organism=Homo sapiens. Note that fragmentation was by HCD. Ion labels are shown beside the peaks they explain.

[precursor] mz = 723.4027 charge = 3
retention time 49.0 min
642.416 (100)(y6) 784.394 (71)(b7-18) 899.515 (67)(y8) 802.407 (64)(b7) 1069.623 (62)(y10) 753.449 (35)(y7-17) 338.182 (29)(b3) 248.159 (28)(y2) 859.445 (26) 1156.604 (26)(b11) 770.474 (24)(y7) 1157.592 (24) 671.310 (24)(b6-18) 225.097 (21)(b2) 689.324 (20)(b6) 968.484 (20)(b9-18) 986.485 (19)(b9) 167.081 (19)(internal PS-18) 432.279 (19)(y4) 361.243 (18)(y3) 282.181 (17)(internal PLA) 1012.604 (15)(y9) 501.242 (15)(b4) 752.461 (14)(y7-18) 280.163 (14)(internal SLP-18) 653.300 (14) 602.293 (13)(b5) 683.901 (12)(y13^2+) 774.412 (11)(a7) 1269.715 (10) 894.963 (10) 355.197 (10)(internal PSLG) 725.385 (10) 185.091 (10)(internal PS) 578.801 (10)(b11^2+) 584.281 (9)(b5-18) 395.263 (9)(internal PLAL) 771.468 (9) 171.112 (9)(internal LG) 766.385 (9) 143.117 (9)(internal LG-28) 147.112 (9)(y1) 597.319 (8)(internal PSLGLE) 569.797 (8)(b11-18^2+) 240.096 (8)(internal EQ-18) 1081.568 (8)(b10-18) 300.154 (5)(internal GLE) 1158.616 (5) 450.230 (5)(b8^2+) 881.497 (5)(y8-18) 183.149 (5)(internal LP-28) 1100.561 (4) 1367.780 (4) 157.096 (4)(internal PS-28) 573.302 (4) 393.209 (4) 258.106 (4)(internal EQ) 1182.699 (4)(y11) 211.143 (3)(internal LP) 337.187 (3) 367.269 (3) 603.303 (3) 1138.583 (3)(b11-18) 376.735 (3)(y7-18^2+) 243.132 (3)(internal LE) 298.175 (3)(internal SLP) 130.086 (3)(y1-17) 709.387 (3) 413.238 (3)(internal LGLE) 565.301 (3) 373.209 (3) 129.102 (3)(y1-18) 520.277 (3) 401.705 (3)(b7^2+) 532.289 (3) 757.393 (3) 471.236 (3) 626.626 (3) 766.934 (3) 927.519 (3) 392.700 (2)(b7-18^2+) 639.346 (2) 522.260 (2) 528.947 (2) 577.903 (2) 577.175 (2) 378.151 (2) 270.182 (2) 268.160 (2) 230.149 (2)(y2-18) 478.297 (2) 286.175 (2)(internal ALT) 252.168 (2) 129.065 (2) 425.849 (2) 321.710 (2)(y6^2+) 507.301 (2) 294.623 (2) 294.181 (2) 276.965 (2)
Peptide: SHLYTSLPSLGLEQPLALTK [confident]
Modifications: none | Molecular formula: C99H162N24O30 | Monoisotopic mass: 2167.1889 Da | Taxon: Homo sapiens | Precursor neutral mass: 2167.186 Da